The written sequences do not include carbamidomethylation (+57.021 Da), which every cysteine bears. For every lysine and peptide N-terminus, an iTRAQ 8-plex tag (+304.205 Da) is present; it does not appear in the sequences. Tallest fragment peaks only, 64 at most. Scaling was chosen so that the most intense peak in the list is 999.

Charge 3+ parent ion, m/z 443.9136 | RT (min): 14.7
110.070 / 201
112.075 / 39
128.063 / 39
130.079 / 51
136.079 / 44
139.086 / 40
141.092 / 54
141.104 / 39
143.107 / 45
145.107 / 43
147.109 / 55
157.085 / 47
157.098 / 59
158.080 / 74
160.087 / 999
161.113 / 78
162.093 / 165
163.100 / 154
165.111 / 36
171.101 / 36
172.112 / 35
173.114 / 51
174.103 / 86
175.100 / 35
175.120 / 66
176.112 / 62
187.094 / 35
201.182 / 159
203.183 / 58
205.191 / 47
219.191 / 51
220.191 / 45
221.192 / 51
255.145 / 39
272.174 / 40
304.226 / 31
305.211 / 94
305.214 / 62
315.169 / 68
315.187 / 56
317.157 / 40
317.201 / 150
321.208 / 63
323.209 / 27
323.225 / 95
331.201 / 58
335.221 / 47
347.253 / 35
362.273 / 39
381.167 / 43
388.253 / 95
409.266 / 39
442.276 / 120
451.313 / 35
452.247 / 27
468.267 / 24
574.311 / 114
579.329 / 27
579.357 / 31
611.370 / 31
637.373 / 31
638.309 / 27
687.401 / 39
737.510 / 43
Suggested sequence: M(+15.99)ADLHAVPR, probability 90%
Modifications: oxidation on M1
Monoisotopic mass: 1328.7178 Da
Error: +0.9 ppm
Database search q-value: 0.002
Source protein: Dihydropyrimidinase-related protein 3 (Dpysl3, Q62188)
Location: 488-496
Organism: Mus musculus
Order not shown by the fragments: A2-D3, A6-V7
Annotated peaks:
y1	175.12
y2	272.17
y4	442.28
y5	579.33
b1	452.25
b3	638.31
y2-17	255.15
b3-64	574.31
Imm-H	110.07
tag ion	305.21

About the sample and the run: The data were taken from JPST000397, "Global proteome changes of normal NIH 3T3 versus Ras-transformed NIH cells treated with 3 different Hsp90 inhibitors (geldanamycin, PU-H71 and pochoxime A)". Taxon: Mus musculus. An isogenic pair of normal and Ras-transformed NIH-3T3 mouse fibroblasts was used to test how three chemically different Hsp90 inhibitors (geldanamycin, PU-H71, pochoxime A) change the proteome, and whether transformed cells are more sensitive. Cells were treated at IC25 doses or with DMSO for 24 h, and the eight conditions were multiplexed with iTRAQ 8-plex in three biological experiments, each fractionated before LC-MS/MS. Sample conditions: material: cultured fibroblast cells; time: 24 h treatment; medium: DMEM with 10% fetal bovine serum; mixed in run: normal NIH-3T3 and Ras-transformed NIH-3T3 cells treated with vehicle (DMSO), geldanamycin, PU-H71 or pochoxime A. The protease here was trypsin. The instrument used was TripleTOF 5600.